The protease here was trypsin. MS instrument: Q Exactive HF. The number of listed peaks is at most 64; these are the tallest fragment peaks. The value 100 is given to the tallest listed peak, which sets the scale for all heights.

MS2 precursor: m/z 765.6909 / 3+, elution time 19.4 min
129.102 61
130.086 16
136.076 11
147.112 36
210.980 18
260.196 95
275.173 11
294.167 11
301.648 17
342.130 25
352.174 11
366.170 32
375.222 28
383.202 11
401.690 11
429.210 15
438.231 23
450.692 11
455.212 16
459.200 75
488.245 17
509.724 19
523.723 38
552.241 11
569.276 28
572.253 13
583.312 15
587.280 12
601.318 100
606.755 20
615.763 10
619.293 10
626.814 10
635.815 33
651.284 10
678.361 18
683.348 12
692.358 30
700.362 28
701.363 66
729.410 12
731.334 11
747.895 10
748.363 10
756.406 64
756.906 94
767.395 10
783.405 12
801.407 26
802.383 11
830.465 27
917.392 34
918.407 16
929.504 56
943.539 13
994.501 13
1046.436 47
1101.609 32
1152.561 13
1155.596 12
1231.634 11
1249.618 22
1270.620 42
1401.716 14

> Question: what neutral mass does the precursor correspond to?
Using (m/z − 1.00728) × 3, the mass is 2294.051 Da.

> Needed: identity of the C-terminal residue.
K, lysine.

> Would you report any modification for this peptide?
None to report.

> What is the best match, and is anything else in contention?
RHGHNEADEPSATQPVMYQK, 0.99

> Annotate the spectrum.
b8^2 (459.20), y1-18 (129.10), b9 (1046.44), b9^2 (523.72), y1 (147.11), b8 (917.39), b6^2 (366.17), y4 (569.28), internal DEP (342.13), y3 (438.23), y11 (1249.62), b11-18^2 (606.76), b5^2 (301.65), b4 (488.25), y1-17 (130.09), b10^2 (572.25), y8 (994.50), y10 (1152.56), b7^2 (401.69), b2 (294.17), y4-17 (552.24), b8-17^2 (450.69), y2 (275.17), imm Y (136.08), y6^2 (383.20), b6 (731.33), y6-17 (748.36), b11^2 (615.76), b12^2 (651.28), internal PVMYQ (619.29)

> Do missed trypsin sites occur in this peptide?
1, located after R1.